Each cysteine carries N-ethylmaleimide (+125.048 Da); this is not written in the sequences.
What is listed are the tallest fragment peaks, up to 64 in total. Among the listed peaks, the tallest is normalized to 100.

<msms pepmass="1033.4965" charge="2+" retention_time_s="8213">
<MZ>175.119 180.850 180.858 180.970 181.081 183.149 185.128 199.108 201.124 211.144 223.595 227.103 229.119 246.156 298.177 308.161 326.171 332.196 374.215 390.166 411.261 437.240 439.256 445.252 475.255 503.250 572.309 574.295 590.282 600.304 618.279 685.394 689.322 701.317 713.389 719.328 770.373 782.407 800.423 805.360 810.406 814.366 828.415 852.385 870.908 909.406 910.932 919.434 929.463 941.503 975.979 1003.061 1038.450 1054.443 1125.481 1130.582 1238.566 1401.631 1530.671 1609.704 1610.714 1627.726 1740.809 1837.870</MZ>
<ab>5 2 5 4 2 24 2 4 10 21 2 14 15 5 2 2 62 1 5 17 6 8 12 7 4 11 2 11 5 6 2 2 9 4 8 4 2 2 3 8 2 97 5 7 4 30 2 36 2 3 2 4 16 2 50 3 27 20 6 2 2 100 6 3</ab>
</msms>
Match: DLPLPEYLSEGYDEAQAR
Confidence: 0.99
Formula: C91H136N22O33 | Calculated mass: 2064.9640 Da | Error: +7.0 ppm | Cleavages seen: 17 of 17 | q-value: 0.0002 | Protein: RE73310p (CG30493;CG30496;l(2)08492, Q7JRC9) | Protein positions: 151-168 | Precursor neutral mass: 2064.978 Da
Fragment ions:
- y1, 175.119
- internal LP-CO, 183.149
- internal PE-CO, 199.108
- a2, 201.124
- internal LP, 211.144
- internal PE, 227.103
- b2, 229.119
- y2, 246.156
- a3, 298.177
- b3-H2O, 308.161
- b3, 326.171
- y3, 374.215
- internal PEY, 390.166
- a4, 411.261
- internal PLPE, 437.240
- b4, 439.256
- y4, 445.252
- internal LPEY, 503.250
- y5, 574.295
- internal PEYLS, 590.282
- internal PLPEY, 600.304
- y6, 689.322
- y12++, 701.317
- internal PLPEYL, 713.389
- internal PEYLSE, 719.328
- a7, 800.423
- y14-H2O++, 805.360
- b7-H2O, 810.406
- y14++, 814.366
- b7, 828.415
- y7, 852.385
- y15++, 870.908
- y8, 909.406
- y16++, 919.434
- b8, 941.503
- y17++, 975.979
- y9, 1038.450
- y10, 1125.481
- y11, 1238.566
- y12, 1401.631
- y13, 1530.671
- y14-H2O, 1609.704
- y14-H2O isotope, 1610.714
- y14, 1627.726
- y15, 1740.809
- y16, 1837.870

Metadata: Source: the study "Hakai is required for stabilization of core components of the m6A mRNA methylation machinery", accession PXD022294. In terms of species, the sample is from Drosophila melanogaster. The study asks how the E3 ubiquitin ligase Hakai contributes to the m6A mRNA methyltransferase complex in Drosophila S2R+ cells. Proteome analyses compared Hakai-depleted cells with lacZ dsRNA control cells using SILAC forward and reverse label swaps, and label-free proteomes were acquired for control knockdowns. Sample conditions: strain: S2R+; material: cells; silac mix: Hakai knockdown (heavy) vs lacZ control knockdown (light), forward. The peptides come from proteins digested with trypsin. Peptides were fragmented with HCD and the spectra were recorded on Q Exactive Plus.